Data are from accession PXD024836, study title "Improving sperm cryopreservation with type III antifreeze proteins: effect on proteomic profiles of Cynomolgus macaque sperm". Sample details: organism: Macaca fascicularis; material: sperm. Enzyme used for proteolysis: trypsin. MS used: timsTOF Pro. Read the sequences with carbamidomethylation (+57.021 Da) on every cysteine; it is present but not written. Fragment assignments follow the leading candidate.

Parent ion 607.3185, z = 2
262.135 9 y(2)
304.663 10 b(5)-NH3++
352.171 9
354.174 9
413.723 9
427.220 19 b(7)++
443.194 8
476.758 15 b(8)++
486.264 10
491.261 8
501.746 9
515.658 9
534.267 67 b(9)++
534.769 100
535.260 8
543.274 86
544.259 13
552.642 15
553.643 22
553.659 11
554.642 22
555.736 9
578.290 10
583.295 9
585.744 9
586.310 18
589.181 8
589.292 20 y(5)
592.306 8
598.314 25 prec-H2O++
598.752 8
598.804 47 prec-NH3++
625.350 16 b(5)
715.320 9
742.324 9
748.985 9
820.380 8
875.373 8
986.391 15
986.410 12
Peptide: RRPSQPMVDK
Estimated confidence: fairly high
Also possible: none close
Modified residues: none | Chemical formula: C50H88N18O15S | Monoisotopic mass: 1212.6397 Da | Precursor error: -14.2 ppm | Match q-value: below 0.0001 | Precursor neutral mass: 1212.622 Da